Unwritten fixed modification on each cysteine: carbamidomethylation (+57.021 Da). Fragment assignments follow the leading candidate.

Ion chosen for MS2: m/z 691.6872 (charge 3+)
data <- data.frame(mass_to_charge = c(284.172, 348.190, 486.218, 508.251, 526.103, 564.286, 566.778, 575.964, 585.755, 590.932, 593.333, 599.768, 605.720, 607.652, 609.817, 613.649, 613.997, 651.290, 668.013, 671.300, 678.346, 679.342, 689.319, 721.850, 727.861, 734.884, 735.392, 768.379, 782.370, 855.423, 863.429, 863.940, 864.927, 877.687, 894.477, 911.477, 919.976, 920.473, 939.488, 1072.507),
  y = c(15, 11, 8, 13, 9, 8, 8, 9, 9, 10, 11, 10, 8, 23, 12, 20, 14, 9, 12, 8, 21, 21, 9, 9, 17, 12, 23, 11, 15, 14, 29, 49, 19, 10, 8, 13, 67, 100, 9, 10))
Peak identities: 284.172 = y2 | 348.190 = b3 | 575.964 = y14³⁺ | 609.817 = y10²⁺ | 678.346 = y11²⁺ | 689.319 = b12²⁺ | 734.884 = y12²⁺ | 782.370 = b13²⁺ | 855.423 = b7 | 863.429 = y14²⁺ | 911.477 = y15-NH3²⁺ | 919.976 = y15²⁺ | 920.473 = y15²⁺ isotope
ID: AYLEQLHGQHEAWLLHK - likely, 70%; or AYLEQLHGQHEAWLIHK - long shot, 30%
Neutral mass: 2072.040 Da

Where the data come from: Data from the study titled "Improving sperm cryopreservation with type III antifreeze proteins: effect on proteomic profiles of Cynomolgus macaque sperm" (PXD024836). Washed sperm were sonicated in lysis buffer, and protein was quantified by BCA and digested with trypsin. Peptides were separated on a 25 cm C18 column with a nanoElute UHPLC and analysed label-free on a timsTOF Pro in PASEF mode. Experimental condition: organism: Macaca fascicularis; material: sperm. Peptides were produced with trypsin as the protease. The spectra were recorded on timsTOF Pro.